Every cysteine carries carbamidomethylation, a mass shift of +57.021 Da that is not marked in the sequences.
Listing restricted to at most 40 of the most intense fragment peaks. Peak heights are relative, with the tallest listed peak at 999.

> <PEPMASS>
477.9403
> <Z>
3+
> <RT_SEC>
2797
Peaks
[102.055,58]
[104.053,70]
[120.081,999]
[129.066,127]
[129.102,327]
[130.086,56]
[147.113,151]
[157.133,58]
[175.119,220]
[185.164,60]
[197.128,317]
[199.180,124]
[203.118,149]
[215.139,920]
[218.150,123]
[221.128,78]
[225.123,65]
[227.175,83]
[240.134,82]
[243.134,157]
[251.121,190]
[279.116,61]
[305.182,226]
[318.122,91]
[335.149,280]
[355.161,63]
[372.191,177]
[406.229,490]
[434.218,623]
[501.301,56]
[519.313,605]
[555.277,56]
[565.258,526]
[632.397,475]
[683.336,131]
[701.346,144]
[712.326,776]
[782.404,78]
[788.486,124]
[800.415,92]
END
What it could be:
1. EKDTVAGVILTSAK - very strong, 99%
Modifications: none
Intensity explained: 35%
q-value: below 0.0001
Source protein: Fatty oxidation complex, alpha subunit (fadJ, Q1CWX2)
Observed mass: 1430.799 Da
Order taken from the database: E1-A6
Peaks accounted for: 519.31 -> y5, 406.23 -> y4, 632.40 -> y6, 129.10 -> y1-H2O, 305.18 -> y3, 147.11 -> y1, 701.35 -> b7, 683.34 -> b7-H2O, 788.49 -> y8, 218.15 -> y2, 800.42 -> b8, 240.13 -> b2-H2O, 782.40 -> b8-H2O, 355.16 -> b3-H2O, 102.06 -> a1, 130.09 -> y1-NH3, 501.30 -> y5-H2O, 555.28 -> b5-H2O

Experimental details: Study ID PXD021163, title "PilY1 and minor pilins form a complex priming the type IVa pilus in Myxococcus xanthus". Organism of origin: Myxococcus xanthus DK 1622. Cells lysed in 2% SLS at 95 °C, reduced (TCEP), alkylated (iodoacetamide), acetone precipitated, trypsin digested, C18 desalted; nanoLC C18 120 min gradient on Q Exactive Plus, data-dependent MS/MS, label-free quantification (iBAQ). Sample conditions: strain: DK1622 derivative. Protease: trypsin.